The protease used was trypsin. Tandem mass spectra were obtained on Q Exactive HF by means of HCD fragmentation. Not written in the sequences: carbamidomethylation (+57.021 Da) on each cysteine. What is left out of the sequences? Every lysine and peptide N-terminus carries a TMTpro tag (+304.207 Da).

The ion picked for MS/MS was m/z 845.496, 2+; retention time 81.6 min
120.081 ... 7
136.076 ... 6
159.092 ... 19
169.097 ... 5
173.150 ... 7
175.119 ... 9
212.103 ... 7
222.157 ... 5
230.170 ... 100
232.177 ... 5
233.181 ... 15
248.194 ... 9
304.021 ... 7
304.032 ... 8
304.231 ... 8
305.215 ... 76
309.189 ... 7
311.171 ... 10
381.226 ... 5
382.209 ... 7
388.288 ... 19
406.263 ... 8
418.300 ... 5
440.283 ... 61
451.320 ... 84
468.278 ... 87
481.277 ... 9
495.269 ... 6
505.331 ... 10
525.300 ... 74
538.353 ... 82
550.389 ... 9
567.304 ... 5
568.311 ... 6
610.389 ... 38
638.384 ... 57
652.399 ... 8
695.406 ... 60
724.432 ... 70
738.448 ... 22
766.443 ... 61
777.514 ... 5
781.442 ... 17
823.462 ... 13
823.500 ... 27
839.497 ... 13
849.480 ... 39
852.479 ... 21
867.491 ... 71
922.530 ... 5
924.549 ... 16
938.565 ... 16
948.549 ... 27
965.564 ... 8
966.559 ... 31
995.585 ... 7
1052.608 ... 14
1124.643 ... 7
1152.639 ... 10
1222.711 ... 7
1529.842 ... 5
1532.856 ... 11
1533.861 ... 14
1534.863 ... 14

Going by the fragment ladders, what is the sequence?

A neutral mass of 1688.977 Da follows from the precursor at m/z 845.496 with charge 2+.

y ladder from the C-terminus, baseline water + proton = 19.018:
y1 451.320: +432.302 = K(+304.21)
y2 538.353: +87.033 = S
y3 724.432: +186.079 = W
y4 823.500: +99.068 = V
y5 924.549: +101.049 = T
y6 995.585: +71.036 = A
y7 1052.608: +57.023 = G
y9 1222.711: +170.103 = a gap (could be A + V, or G + L/I, in either order)
What remains between the final y ion and the whole peptide (MH+)? 467.27 = Y with the terminal +304.21

b series, N-terminal residue first, counted from a proton (1.007):
b1 468.278: +467.271 = Y with the terminal +304.21
b2 525.300: +57.022 = G
b3 638.384: +113.084 = L/I
b4 695.406: +57.022 = G
b5 766.443: +71.037 = A
b6 867.491: +101.048 = T
b7 966.559: +99.068 = V
b8 1152.639: +186.080 = W
Taking water and the last b ion from MH+ leaves 519.34 = a gap (could be K(+304.21) + S, in either order)

Assigned peptide YGLGATVWSK, theoretical mass 1688.975 Da. The ladders do not distinguish L from I.

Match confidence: 0.99
Peak labels: 451.320 y1, 538.353 y2, 724.432 y3, 823.500 y4, 924.549 y5, 995.585 y6, 1052.608 y7, 1222.711 y9, 468.278 b1, 525.300 b2, 638.384 b3, 695.406 b4, 766.443 b5, 867.491 b6, 966.559 b7, 1152.639 b8, 849.480 b6-H2O, 948.549 b7-H2O, 440.283 a1, 610.389 a3, 738.448 a5, 839.497 a6, 938.565 a7, 1124.643 a8, 136.076 imm(Y), 159.092 imm(W), 305.215 intact tag